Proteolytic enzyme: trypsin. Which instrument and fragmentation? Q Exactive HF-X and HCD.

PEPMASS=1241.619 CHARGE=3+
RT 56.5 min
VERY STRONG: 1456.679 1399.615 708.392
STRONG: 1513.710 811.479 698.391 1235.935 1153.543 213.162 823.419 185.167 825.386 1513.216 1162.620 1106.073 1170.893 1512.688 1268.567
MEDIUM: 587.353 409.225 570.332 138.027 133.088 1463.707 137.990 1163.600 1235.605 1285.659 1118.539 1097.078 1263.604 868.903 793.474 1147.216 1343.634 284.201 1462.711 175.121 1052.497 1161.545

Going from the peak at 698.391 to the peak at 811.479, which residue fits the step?
gap=113.088; residue=leucine or isoleucine (L/I); residue mass=113.084

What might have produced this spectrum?
IVASAQQLPEHQVTNQELSHIMDTNDDWIFSR - confident, 99%

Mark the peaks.
175.121 y1+ | 409.225 y3+ | 708.392 y5+ | 823.419 y6+ | 1052.497 y8+ | 1153.543 y9+ | 1268.567 y10+ | 1399.615 y11+ | 1512.688 y12+ | 825.386 y13++ | 868.903 y14++ | 1161.545 y19++ | 1343.634 y22++ | 1456.679 y24++ | 1513.216 y25++ | 1147.216 y29+++ | 1170.893 y30+++ | 213.162 b2+ | 284.201 b3+ | 570.332 b6+ | 698.391 b7+ | 811.479 b8+ | 1106.073 b20++ | 1162.620 b21++ | 1285.659 b23++ | 793.474 b8-H2O+ | 1097.078 b20-H2O++ | 185.167 a2+ | 1235.605 prec-H2O+++ | 1235.935 prec-NH3+++ | 1513.710 y25++ M+1